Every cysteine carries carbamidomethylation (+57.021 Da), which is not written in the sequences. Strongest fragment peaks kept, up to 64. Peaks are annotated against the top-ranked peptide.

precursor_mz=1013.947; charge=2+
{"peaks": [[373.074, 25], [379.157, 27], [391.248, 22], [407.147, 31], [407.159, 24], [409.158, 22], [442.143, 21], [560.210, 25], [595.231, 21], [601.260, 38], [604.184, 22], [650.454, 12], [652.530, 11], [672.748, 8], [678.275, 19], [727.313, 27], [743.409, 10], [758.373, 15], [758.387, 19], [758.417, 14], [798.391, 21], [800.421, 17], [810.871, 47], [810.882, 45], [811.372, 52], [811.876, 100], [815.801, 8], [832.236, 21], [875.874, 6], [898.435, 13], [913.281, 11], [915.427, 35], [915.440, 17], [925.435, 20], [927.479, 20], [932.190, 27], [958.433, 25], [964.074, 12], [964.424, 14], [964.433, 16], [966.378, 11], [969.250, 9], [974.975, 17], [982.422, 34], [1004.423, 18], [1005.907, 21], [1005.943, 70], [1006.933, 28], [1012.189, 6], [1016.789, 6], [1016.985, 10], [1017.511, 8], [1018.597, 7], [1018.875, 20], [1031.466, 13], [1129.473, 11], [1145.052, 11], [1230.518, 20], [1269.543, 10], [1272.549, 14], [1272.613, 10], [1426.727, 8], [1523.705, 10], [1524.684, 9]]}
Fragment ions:
758.373  y6
1129.473  y8
1230.518  y9
1523.705  y12
810.871  y13²⁺
407.159  b3
601.260  b5
898.435  b8
1269.543  b10
379.157  a3
811.372  y13²⁺ iso1
811.876  y13²⁺ iso2
Match: YDQPPPVTY[Phospho]QPQQTER (prob. 90%)
Modifications: phosphorylation on Y9
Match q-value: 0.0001
Protein: Protein salvador homolog 1 (SAV1, Q9H4B6)
Protein's organism: Homo sapiens
Stretches of unproven order: Y1-Q3, P6-V7, Y9-Q10, P11-R16

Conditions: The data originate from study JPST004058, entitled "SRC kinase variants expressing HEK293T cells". The specimen is from Homo sapiens. Sample conditions: strain: HEK293T; material: cell lysate; extract: TiO2 phosphopeptide enrichment. Protease used: trypsin.